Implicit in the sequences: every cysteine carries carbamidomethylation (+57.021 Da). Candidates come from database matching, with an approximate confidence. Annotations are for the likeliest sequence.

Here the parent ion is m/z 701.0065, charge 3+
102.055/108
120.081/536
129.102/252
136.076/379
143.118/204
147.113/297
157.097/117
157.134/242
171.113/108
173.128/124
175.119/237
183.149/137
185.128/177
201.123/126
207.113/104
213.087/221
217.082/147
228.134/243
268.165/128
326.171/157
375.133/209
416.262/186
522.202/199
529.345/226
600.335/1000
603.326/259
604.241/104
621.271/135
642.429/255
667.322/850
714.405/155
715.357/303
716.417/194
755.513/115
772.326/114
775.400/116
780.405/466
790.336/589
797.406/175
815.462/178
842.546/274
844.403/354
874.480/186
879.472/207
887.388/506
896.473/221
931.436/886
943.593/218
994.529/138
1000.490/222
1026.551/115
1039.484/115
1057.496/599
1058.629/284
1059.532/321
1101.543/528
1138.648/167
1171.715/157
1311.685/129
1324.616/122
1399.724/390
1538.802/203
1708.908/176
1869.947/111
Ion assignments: no assignments
Top candidate: not identified

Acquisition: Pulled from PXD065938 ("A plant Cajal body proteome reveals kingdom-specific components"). Sample source (organism): Nicotiana benthamiana. Sample details: material: leaf nuclear fractions and isolated Cajal bodies; extract: fluorescence-activated sorted nuclei and particles, crosslink reversed; method: label-free, Orbitrap Exploris 480, top20 HCD; pooled peak list. Enzyme used for proteolysis: trypsin. Fragment m/z values are singly charged equivalents where a charge could be assigned, and as recorded otherwise.